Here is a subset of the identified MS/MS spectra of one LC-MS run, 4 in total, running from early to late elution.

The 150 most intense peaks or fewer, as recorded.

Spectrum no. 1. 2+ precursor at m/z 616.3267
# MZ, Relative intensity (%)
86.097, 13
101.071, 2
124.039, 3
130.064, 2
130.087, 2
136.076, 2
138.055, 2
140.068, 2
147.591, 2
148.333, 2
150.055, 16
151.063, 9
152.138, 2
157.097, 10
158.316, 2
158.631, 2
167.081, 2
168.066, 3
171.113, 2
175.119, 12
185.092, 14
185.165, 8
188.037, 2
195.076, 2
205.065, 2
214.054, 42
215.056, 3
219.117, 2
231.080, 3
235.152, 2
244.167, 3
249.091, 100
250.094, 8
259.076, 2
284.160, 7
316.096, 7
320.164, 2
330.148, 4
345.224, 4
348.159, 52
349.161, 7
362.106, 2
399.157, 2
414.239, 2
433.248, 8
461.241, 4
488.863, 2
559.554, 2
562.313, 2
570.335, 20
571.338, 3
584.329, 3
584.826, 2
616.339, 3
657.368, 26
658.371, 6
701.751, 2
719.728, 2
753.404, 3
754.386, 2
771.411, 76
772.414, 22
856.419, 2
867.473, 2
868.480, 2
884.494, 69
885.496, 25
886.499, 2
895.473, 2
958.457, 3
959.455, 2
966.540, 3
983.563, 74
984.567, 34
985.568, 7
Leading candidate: TM[Oxidation]VINSPQGLR (very high, 99%)
PTMs: oxidation on M2
Calculated monoisotopic mass: 1230.6391 Da
Cleavages seen: 7 of 10
Residues the ladder does not order: T1-M2, P7-Q8, G9-L10
Fragment matches:
| m/z | ion |
|---|---|
| 86.097 | imm L/I |
| 101.071 | imm Q |
| 171.113 | int GL |
| 175.119 | y1 |
| 185.092 | b2-CH4SO |
| 231.080 | b2-H2O |
| 249.091 | b2 |
| 250.094 | b2 iso1 |
| 284.160 | b3-CH4SO |
| 320.164 | a3 |
| 330.148 | b3-H2O |
| 345.224 | y3 |
| 348.159 | b3 |
| 349.161 | b3 iso1 |
| 433.248 | a4 |
| 461.241 | b4 |
| 570.335 | y5 |
| 571.338 | y5 iso1 |
| 584.329 | precursor-CH4SO++ |
| 584.826 | precursor-CH4SO++ iso1 |
| 657.368 | y6 |
| 658.371 | y6 iso1 |
| 753.404 | y7-H2O |
| 754.386 | y7-NH3 |
| 771.411 | y7 |
| 772.414 | y7 iso1 |
| 867.473 | y8-NH3 |
| 868.480 | y8-NH3 iso1 |
| 884.494 | y8 |
| 885.496 | y8 iso1 |
| 886.499 | y8 iso2 |
| 966.540 | y9-NH3 |
| 983.563 | y9 |
| 984.567 | y9 iso1 |
| 985.568 | y9 iso2 |

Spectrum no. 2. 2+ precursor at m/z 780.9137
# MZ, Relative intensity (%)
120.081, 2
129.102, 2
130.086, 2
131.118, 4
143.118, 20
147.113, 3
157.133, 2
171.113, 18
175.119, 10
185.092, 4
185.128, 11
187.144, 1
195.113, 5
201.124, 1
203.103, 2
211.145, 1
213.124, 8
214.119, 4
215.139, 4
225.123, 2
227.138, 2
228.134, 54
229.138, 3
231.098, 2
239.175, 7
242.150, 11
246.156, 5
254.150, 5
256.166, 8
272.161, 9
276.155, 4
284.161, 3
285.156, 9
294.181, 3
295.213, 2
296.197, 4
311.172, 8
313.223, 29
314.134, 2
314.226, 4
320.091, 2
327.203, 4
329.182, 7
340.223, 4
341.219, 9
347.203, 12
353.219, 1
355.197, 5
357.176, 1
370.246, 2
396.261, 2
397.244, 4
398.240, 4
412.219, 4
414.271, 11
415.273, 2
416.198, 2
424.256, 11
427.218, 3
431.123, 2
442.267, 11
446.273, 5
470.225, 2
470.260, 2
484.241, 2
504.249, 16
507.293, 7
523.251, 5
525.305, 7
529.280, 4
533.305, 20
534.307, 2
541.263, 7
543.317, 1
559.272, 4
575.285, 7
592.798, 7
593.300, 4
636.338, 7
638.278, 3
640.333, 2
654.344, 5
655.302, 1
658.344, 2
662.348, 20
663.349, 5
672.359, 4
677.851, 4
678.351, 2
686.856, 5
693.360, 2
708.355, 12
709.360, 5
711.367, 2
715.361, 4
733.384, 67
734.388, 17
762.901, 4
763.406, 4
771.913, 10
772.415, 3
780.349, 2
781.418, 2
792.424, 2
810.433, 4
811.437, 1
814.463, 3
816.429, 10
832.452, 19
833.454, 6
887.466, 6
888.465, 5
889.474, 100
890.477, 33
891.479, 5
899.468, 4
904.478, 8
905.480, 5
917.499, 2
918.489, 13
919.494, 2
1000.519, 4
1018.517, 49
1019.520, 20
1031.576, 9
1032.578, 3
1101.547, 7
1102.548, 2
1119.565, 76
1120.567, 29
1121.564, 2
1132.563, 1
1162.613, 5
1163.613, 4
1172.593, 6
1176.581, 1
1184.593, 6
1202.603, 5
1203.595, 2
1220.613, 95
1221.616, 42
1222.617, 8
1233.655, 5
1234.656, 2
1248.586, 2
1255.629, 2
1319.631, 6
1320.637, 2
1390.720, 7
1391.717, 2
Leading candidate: GLGLTTEGVAESVTAR (very high, 99%)
PTMs: none
Calculated monoisotopic mass: 1559.8155 Da
Cleavages seen: 14 of 15
Residues the ladder does not order: G1-L2
Fragment matches:
| m/z | ion |
|---|---|
| 143.118 | a2 |
| 171.113 | b2 |
| 175.119 | y1 |
| 185.092 | int TT-H2O |
| 187.144 | int LT-CO |
| 201.124 | int VT |
| 203.103 | int TT |
| 215.139 | int LT |
| 228.134 | b3 |
| 229.138 | b3 iso1 |
| 231.098 | int TE |
| 246.156 | y2 |
| 254.150 | int GLT-H2O |
| 272.161 | int GLT |
| 313.223 | a4 |
| 314.226 | a4 iso1 |
| 341.219 | b4 |
| 347.203 | y3 |
| 357.176 | int EGVA |
| 414.271 | a5 |
| 415.273 | a5 iso1 |
| 424.256 | b5-H2O |
| 442.267 | b5 |
| 446.273 | y4 |
| 525.305 | b6-H2O |
| 533.305 | y5 |
| 534.307 | y5 iso1 |
| 543.317 | b6 |
| 654.344 | b7-H2O |
| 658.344 | y13-H2O++ |
| 662.348 | y6 |
| 663.349 | y6 iso1 |
| 672.359 | b7 |
| 686.856 | y14-H2O++ |
| 711.367 | b8-H2O |
| 733.384 | y7 |
| 734.388 | y7 iso1 |
| 771.913 | precursor-H2O++ |
| 772.415 | precursor-H2O++ iso1 |
| 810.433 | b9-H2O |
| 811.437 | b9-H2O iso1 |
| 832.452 | y8 |
| 833.454 | y8 iso1 |
| 889.474 | y9 |
| 890.477 | y9 iso1 |
| 891.479 | y9 iso2 |
| 1018.517 | y10 |
| 1019.520 | y10 iso1 |
| 1101.547 | y11-H2O |
| 1102.548 | y11-H2O iso1 |
| 1119.565 | y11 |
| 1120.567 | y11 iso1 |
| 1121.564 | y11 iso2 |
| 1202.603 | y12-H2O |
| 1220.613 | y12 |
| 1221.616 | y12 iso1 |
| 1222.617 | y12 iso2 |
| 1390.720 | y14 |
| 1391.717 | y14 iso1 |

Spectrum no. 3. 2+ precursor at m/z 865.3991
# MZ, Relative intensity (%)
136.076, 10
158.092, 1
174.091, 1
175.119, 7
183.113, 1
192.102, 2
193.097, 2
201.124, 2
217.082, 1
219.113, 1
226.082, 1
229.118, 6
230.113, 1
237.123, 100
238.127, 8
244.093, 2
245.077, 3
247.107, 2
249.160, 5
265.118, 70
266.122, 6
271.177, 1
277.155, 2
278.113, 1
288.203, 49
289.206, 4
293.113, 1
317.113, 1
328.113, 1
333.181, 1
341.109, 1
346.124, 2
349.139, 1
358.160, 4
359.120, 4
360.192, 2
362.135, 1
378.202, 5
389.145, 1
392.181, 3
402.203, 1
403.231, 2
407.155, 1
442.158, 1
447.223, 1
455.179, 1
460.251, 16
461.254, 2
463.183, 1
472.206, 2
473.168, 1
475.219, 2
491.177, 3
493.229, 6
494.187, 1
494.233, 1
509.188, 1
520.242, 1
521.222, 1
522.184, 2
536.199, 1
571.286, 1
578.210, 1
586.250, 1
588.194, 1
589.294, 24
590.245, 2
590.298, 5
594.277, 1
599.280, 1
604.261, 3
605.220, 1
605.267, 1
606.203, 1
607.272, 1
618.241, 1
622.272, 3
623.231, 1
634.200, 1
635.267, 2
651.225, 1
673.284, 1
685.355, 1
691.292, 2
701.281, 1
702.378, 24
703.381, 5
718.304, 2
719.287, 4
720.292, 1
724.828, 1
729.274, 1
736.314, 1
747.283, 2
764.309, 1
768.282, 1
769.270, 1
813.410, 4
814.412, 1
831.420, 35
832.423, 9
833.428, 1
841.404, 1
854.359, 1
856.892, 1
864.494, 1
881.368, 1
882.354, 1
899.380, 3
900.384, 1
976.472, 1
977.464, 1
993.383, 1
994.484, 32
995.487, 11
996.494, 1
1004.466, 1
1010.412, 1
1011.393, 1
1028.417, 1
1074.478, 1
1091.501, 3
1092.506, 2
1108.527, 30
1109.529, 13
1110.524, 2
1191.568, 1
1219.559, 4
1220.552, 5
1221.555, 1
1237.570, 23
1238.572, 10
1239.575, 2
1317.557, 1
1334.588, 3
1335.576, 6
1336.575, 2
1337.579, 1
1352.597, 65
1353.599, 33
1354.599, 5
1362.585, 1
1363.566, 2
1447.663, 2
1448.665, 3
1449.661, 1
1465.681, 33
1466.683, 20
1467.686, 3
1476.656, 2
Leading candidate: TYIDENYEIEGDLR (very high, 99%)
PTMs: none
Calculated monoisotopic mass: 1728.7843 Da
Cleavages seen: 12 of 13
Residues the ladder does not order: T1-Y2
Fragment matches:
| m/z | ion |
|---|---|
| 136.076 | imm Y |
| 158.092 | y1-NH3 |
| 175.119 | y1 |
| 201.124 | int ID-CO |
| 217.082 | int DE-CO |
| 226.082 | int EN-H2O |
| 229.118 | int ID |
| 237.123 | a2 |
| 238.127 | a2 iso1 |
| 244.093 | int EN |
| 245.077 | int DE |
| 247.107 | b2-H2O |
| 249.160 | int YI-CO |
| 265.118 | b2 |
| 266.122 | b2 iso1 |
| 271.177 | y2-NH3 |
| 277.155 | int YI |
| 278.113 | int NY |
| 288.203 | y2 |
| 289.206 | y2 iso1 |
| 293.113 | int YE |
| 341.109 | int DEN-H2O |
| 358.160 | int IDE |
| 359.120 | int DEN |
| 360.192 | b3-H2O |
| 378.202 | b3 |
| 389.145 | int ENY-H2O |
| 392.181 | int YID |
| 403.231 | y3 |
| 407.155 | int ENY |
| 460.251 | y4 |
| 461.254 | y4 iso1 |
| 472.206 | int IDEN |
| 475.219 | b4-H2O |
| 493.229 | b4 |
| 494.233 | b4 iso1 |
| 520.242 | int NYEI |
| 521.222 | int YIDE |
| 522.184 | int DENY |
| 536.199 | int ENYE |
| 571.286 | y5-H2O |
| 589.294 | y5 |
| 590.298 | y5 iso1 |
| 594.277 | a5 |
| 604.261 | b5-H2O |
| 605.267 | b5-H2O iso1 |
| 622.272 | b5 |
| 685.355 | y6-NH3 |
| 702.378 | y6 |
| 703.381 | y6 iso1 |
| 718.304 | b6-H2O |
| 719.287 | b6-NH3 |
| 720.292 | b6-NH3 iso1 |
| 724.828 | y12-NH3++ |
| 736.314 | b6 |
| 813.410 | y7-H2O |
| 814.412 | y7-H2O iso1 |
| 831.420 | y7 |
| 832.423 | y7 iso1 |
| 833.428 | y7 iso2 |
| 856.892 | precursor-NH3++ |
| 881.368 | b7-H2O |
| 882.354 | b7-NH3 |
| 899.380 | b7 |
| 900.384 | b7 iso1 |
| 976.472 | y8-H2O |
| 994.484 | y8 |
| 995.487 | y8 iso1 |
| 996.494 | y8 iso2 |
| 1010.412 | b8-H2O |
| 1011.393 | b8-NH3 |
| 1028.417 | b8 |
| 1091.501 | y9-NH3 |
| 1092.506 | y9-NH3 iso1 |
| 1108.527 | y9 |
| 1109.529 | y9 iso1 |
| 1110.524 | y9 iso2 |
| 1219.559 | y10-H2O |
| 1220.552 | y10-NH3 |
| 1221.555 | y10-NH3 iso1 |
| 1237.570 | y10 |
| 1238.572 | y10 iso1 |
| 1239.575 | y10 iso2 |
| 1334.588 | y11-H2O |
| 1335.576 | y11-NH3 |
| 1336.575 | y11-NH3 iso1 |
| 1337.579 | y11-NH3 iso2 |
| 1352.597 | y11 |
| 1353.599 | y11 iso1 |
| 1354.599 | y11 iso2 |
| 1447.663 | y12-H2O |
| 1448.665 | y12-NH3 |
| 1449.661 | y12-NH3 iso1 |
| 1465.681 | y12 |
| 1466.683 | y12 iso1 |
| 1467.686 | y12 iso2 |

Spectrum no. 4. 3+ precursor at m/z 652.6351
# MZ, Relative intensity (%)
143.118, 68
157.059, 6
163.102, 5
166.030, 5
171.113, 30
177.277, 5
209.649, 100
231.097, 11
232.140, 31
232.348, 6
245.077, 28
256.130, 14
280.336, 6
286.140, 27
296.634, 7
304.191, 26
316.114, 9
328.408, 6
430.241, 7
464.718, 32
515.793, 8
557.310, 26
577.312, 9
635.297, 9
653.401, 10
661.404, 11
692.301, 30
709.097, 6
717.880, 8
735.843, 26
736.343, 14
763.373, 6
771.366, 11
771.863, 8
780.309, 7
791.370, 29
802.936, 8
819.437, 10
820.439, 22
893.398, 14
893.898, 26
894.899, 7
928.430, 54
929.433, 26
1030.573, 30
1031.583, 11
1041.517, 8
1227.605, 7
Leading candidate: AVDEAGADWIHVDVMDGR (very high, 99%)
PTMs: none
Calculated monoisotopic mass: 1954.8843 Da
Cleavages seen: 10 of 17
Residues the ladder does not order: A1-V2, G6-D8, D13-D16, G17-R18
Fragment matches:
| m/z | ion |
|---|---|
| 143.118 | a2 |
| 171.113 | b2 |
| 231.097 | y4-NH3++ |
| 232.140 | y2 |
| 245.077 | int DE |
| 286.140 | b3 |
| 316.114 | int DEA |
| 464.718 | y8++ |
| 692.301 | y6 |
| 735.843 | y13++ |
| 736.343 | y13++ iso1 |
| 771.366 | y14++ |
| 771.863 | y14++ iso1 |
| 791.370 | y7 |
| 893.398 | y16++ |
| 893.898 | y16++ iso1 |
| 928.430 | y8 |
| 929.433 | y8 iso1 |
| 1041.517 | y9 |
| 1227.605 | y10 |

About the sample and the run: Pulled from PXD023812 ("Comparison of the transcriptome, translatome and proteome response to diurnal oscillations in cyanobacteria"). The sample was taken from Synechocystis sp. PCC 6803 substr. GT-I. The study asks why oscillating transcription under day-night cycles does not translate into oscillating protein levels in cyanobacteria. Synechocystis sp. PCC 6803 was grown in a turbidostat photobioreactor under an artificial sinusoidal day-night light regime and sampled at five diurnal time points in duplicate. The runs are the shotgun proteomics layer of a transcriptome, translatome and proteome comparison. Recorded for this sample: strain: PCC 6803 substrain GT-I; material: cells; medium: BG-11; setting: turbidostat photobioreactor, artificial day-night light regime, 7% CO2. Enzyme: trypsin. The instrument in this experiment was Q Exactive HF; ions were fragmented by HCD.